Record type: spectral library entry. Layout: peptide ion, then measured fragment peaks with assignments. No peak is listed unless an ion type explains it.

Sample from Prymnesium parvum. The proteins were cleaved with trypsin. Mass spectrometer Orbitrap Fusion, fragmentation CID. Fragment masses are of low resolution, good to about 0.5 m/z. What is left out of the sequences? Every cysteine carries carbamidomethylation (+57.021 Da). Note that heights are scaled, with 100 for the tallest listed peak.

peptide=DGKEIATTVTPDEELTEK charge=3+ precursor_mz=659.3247
276.15 4 y2
377.17 5 y3
408.81 5 b8++
449.23 29 b9-H2O++
458.23 14 b9++
481.23 45 y8++
490.31 4 y4
499.76 20 b10-H2O++
508.77 53 b10++
531.67 29 y9++
543.18 6 b5
653.55 11 prec-H2O+++
715.29 7 b7
798.51 14 b8-H2O
816.41 16 b8
817.39 7 b8 isotope
915.44 18 b9 or b17++
960.47 100 y8
1016.57 20 b10
1061.52 36 y9
P(correct): 99%